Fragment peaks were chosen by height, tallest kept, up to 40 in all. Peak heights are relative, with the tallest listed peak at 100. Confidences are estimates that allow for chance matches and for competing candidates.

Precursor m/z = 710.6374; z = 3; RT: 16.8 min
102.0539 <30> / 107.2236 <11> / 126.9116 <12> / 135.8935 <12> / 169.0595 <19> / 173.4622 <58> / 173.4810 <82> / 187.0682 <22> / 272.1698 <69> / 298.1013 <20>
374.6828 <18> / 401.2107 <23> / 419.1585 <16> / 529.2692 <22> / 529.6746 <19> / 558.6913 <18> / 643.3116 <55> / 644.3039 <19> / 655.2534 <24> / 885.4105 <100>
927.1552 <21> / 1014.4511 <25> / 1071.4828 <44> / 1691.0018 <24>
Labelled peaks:
a1	102.0539
b2-H2O	169.0595
b2	187.0682
y2	272.1698
b3-H2O	298.1013
y3	401.2107
y4	529.2692
y5	643.3116
y8	885.4105
y9	1014.4511
y10	1071.4828
Call: EGEEDKENQGEGGQNQEPR
Probability: 0.90
Also possible: none close
PTMs: none
Molecular formula: C82H128N28O39
Calculated mass: 2128.8893 Da
Error: +0.5 ppm
Intensity explained: 56%
Cleavages seen: 8 of 18
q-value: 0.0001
Protein: Nuclease-sensitive element-binding 1-like isoform X1 (ROHU_037250, A0A498LW12)
Taxon: Labeo rohita
Order not fixed by the main ion series: E1-G2, E3-Q9, G12-Q14, P18-R19

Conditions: Taxonomy: Labeo rohita. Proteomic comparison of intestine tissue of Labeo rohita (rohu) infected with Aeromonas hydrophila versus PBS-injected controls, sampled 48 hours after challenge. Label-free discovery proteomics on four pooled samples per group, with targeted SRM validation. Sample conditions: material: intestine tissue; treatment: vehicle (PBS injection); time: 48 hours post infection. Proteins were proteolysed with trypsin. Precursors were fragmented using HCD; instrument: Orbitrap Fusion.